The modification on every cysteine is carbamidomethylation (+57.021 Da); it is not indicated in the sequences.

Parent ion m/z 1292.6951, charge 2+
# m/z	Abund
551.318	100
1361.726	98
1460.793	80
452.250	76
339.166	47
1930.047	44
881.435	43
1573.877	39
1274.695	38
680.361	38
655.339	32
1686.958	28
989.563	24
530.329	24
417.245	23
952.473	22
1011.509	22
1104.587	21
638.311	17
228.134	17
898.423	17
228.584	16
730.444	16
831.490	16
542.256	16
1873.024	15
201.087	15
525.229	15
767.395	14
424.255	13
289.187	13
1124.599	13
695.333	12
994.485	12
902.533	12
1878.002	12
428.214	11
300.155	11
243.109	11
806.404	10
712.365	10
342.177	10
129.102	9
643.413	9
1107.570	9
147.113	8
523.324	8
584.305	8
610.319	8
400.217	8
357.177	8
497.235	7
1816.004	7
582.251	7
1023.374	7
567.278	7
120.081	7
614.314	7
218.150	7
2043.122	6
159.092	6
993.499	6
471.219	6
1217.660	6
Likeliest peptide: AEVQNLGGELIVSGLDSATSLIQAAK
Confidence in the match: 99%
Not ruled out: none close
PTMs: none | Theoretical neutral mass: 2583.3756 Da | Share of listed intensity explained: 67% | Backbone bonds with an ion: 23 of 25 | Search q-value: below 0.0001 | Precursor neutral mass: 2583.376 Da
Annotation:
y14 1361.726
y15 1460.793
EVQ-H2O internal 339.166
y20 1930.047
y16 1573.877
y13 1274.695
b6 655.339
y17 1686.958
y10 989.563
y5 530.329
y4 417.245
b10 1011.509
y11 1104.587
b6-NH3 638.311
VQ internal 228.134
b9 898.423
y7 730.444
y8 831.490
b5 542.256
y19 1873.024
b2 201.087
b5-NH3 525.229
y3 289.187
b11 1124.599
b7-NH3 695.333
b10-NH3 994.485
y9 902.533
b4 428.214
b3 300.155
QN internal 243.109
b7 712.365
VQN internal 342.177
y1-H2O 129.102
y6 643.413
b11-NH3 1107.570
y1 147.113
y4-NH3 400.217
EVQ internal 357.177
y18 1816.004
y2 218.150
y21 2043.122
b10-H2O 993.499
EVQN internal 471.219

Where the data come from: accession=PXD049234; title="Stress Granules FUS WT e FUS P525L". The biological source of the sample is Homo sapiens. The study characterises the protein content of stress granules in a neural human cell model carrying wild-type FUS or the ALS-linked FUS P525L mutant. Stress granules induced by arsenite were immunoprecipitated through GFP-tagged G3BP1, with beads-only controls, in triplicate. Experimental condition: material: stress granule immunoprecipitate; genotype: FUS P525L; treatment: anti-GFP pull-down (GFP-G3BP1); stress: sodium arsenite 0.5 mM. Peptides were generated by digestion with trypsin. MS2 spectra: HCD, acquired on Orbitrap Exploris 480.